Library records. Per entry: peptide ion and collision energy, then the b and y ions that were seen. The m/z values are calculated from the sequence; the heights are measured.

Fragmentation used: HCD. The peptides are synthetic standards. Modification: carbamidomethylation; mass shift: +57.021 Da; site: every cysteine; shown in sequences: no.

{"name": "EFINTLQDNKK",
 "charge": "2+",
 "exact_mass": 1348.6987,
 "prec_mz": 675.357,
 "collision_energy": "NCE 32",
 "ions": [[147.113, 25, "y1"], [275.208, 9, "y2"], [277.118, 100, "b2"], [389.251, 30, "y3"], [390.202, 9, "b3"], [423.738, 5, "y7 2+"], [480.759, 18, "y8 2+"], [504.278, 27, "y4"], [537.301, 27, "y9 2+"], [605.293, 4, "b5"], [610.835, 10, "y10 2+"], [632.336, 29, "y5"], [718.377, 2, "b6"], [745.420, 38, "y6"], [846.468, 46, "y7"], [960.511, 85, "y8"], [1073.595, 35, "y9"]]}

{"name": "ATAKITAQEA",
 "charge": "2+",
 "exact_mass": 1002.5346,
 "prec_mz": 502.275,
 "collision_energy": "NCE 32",
 "ions": [[173.092, 74, "b2"], [219.098, 26, "y2"], [293.682, 8, "b6 2+"], [372.224, 21, "b4"], [393.229, 13, "b8 2+"], [485.308, 67, "b5"], [586.356, 59, "b6"], [657.393, 100, "b7"], [760.420, 10, "y7"], [785.452, 62, "b8"], [831.457, 21, "y8"]]}

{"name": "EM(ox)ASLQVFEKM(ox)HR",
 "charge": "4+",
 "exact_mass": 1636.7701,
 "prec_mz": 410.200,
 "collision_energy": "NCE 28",
 "ions": [[175.119, 16, "y1"], [277.085, 7, "b2"], [288.478, 8, "y6 3+"], [294.158, 8, "y4 2+"], [312.178, 10, "y2"], [321.501, 1, "y7 3+"], [348.122, 7, "b3"], [358.679, 14, "y5 2+"], [432.213, 100, "y6 2+"], [435.154, 22, "b4"], [459.213, 13, "y3"], [481.747, 77, "y7 2+"], [545.777, 12, "y8 2+"], [548.238, 11, "b5"], [587.308, 20, "y4"], [602.319, 6, "y9 2+"], [645.835, 6, "y10 2+"], [676.297, 6, "b6"], [716.351, 15, "y5"], [863.419, 5, "y6"]]}

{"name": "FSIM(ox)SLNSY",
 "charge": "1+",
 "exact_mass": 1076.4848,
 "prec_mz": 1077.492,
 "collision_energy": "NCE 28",
 "ions": [[182.081, 1, "y1"], [235.108, 9, "b2"], [269.113, 3, "y2"], [348.192, 20, "b3"], [383.156, 11, "y3"], [495.227, 100, "b4"], [496.240, 5, "y4"], [582.259, 45, "b5"], [583.272, 12, "y5"], [695.343, 31, "b6"], [730.308, 25, "y6"], [809.386, 35, "b7"], [843.392, 13, "y7"], [896.418, 29, "b8"]]}

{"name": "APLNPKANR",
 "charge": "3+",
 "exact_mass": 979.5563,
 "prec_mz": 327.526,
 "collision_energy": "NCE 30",
 "ions": [[169.097, 3, "b2"], [175.119, 10, "y1"], [244.651, 6, "y4 2+"], [289.162, 8, "y2"], [293.177, 74, "y5 2+"], [350.198, 32, "y6 2+"], [360.199, 62, "y3"], [406.741, 27, "y7 2+"], [455.267, 18, "y8 2+"], [488.294, 18, "y4"], [585.347, 100, "y5"], [699.390, 36, "y6"], [812.474, 10, "y7"]]}

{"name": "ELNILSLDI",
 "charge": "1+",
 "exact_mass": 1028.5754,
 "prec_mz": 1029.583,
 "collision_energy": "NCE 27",
 "ions": [[243.134, 11, "b2"], [247.129, 4, "y2"], [357.177, 100, "b3"], [360.213, 4, "y3"], [447.245, 4, "y4"], [470.261, 96, "b4"], [560.329, 10, "y5"], [583.345, 35, "b5"], [670.377, 28, "b6"], [673.413, 4, "y6"], [783.461, 10, "b7"], [898.488, 10, "b8"]]}

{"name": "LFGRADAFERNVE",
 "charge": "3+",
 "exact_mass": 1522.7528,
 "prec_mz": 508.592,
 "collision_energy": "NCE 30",
 "ions": [[148.060, 9, "y1"], [247.129, 1, "y2"], [261.160, 3, "b2"], [517.273, 4, "y4"], [582.301, 2, "b10 2+"], [632.307, 90, "y11 2+"], [639.323, 17, "b11 2+"], [646.315, 11, "y5"], [660.346, 4, "b6"], [688.857, 7, "b12 2+"], [705.842, 100, "y12 2+"], [731.383, 6, "b7"], [793.384, 4, "y6"], [864.421, 4, "y7"]]}

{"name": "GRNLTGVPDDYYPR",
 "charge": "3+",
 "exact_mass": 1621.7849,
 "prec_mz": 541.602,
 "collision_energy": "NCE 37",
 "ions": [[175.119, 11, "y1"], [214.130, 4, "b2"], [272.172, 23, "y2"], [328.173, 6, "b3"], [435.235, 17, "y3"], [441.257, 3, "b4"], [463.206, 27, "y7 2+"], [542.305, 8, "b5"], [598.298, 66, "y4"], [599.326, 100, "b6"], [698.394, 42, "b7"], [713.325, 54, "y5"], [828.352, 64, "y6"], [925.405, 53, "y7"], [1025.501, 2, "b10"]]}

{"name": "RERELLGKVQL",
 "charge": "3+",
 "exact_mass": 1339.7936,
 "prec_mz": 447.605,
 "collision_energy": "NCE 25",
 "ions": [[132.102, 17, "y1"], [221.630, 7, "b3 2+"], [260.160, 22, "y2"], [286.151, 17, "b2"], [342.693, 5, "b5 2+"], [359.229, 5, "y3"], [399.235, 12, "b6 2+"], [427.746, 56, "b7 2+"], [491.793, 100, "b8 2+"], [528.332, 7, "y9 2+"], [541.327, 95, "b9 2+"], [544.345, 12, "y5"], [605.357, 39, "b10 2+"], [657.429, 5, "y6"]]}